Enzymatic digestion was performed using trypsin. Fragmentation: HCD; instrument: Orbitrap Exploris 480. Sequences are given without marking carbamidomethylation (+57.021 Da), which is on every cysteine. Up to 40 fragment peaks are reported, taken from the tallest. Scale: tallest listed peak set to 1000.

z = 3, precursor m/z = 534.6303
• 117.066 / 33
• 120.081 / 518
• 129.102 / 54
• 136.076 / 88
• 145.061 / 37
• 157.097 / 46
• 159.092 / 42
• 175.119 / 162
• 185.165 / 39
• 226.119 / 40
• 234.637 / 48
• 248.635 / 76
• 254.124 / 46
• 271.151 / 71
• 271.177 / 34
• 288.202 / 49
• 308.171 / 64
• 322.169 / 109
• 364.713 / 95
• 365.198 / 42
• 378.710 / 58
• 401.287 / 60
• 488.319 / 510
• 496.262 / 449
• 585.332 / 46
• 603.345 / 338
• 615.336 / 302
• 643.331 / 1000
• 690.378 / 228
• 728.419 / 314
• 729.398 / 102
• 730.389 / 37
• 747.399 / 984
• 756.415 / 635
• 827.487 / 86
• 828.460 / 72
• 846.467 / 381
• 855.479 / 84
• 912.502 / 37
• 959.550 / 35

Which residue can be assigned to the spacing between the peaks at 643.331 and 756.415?
The gap amounts to 113.084; the matching residue is leucine or isoleucine (L/I) at residue mass 113.084.

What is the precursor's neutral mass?
Neutral mass = 3 × (m/z − 1.00728) = 1600.869 Da.

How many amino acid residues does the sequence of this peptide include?
Residues: 14.

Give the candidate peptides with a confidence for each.
NRPQFLVGSN[Deamidated]SLLR [99%]

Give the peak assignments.
117.066  internal GS-28
120.081  Imm-F
129.102  internal VG-28
145.061  internal GS
157.097  internal VG
175.119  y1
226.119  internal PQ
248.635  b4^2+
254.124  b2-17
271.151  b2
271.177  y2-17
288.202  y2
322.169  b5^2+
365.198  y7-18^2+
378.710  b6^2+
401.287  y3
488.319  y4
496.262  b4
585.332  y5-18
603.345  y5
615.336  a5
643.331  b5
690.378  y6
728.419  a6
747.399  y7
756.415  b6
827.487  a7
828.460  y8-18
846.467  y8
855.479  b7
912.502  b8
959.550  y9

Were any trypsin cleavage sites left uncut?
No site was missed.

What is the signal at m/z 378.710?
The ion b6^2+ accounts for m/z 378.710: the first 6 residues (NRPQFL), charge 2+.